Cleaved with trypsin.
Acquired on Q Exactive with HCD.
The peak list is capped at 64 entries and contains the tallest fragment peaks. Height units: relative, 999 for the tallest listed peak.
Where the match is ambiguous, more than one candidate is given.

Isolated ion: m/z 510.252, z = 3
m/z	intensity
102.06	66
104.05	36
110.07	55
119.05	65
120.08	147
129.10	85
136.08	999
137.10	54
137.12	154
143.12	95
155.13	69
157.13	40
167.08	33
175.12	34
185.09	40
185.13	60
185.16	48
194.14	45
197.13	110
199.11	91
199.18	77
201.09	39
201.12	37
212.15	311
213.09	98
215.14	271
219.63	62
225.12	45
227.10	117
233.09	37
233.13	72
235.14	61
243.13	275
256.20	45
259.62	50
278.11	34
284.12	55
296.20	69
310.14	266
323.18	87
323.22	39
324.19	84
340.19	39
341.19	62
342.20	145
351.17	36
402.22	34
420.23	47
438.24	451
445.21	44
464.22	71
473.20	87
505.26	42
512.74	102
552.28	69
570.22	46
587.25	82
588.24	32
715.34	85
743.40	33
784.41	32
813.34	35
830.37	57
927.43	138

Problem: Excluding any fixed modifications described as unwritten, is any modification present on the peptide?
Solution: Yes. To be listed: a heavy SILAC label on K13.

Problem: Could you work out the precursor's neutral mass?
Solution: Applying (m/z − 1.00728) × 3 yields 1527.734 Da.

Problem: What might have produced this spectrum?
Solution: ELVYPPDYNPEGK[+8.0142]
Est. probability: 99%

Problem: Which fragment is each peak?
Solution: 102.06 a1 | 136.08 Imm-Y | 137.12 y1-H2O | 155.13 y1 | 185.09 int PD-CO | 194.14 y2-H2O | 199.11 int PE-CO | 212.15 y2 | 213.09 int PD | 215.14 a2 | 219.63 y4(2+) | 225.12 b2-H2O | 227.10 int PE | 243.13 b2 | 278.11 int YN | 284.12 int PEG | 310.14 int PPD | 323.18 y3-H2O | 324.19 b3-H2O | 341.19 y3 | 342.20 b3 | 420.23 y4-H2O | 438.24 y4 | 464.22 y8(2+) | 473.20 int YPPD | 505.26 b4 | 512.74 y9(2+) | 552.28 y5 | 587.25 int PPDYN | 715.34 y6 | 813.34 y7-NH3 | 830.37 y7 | 927.43 y8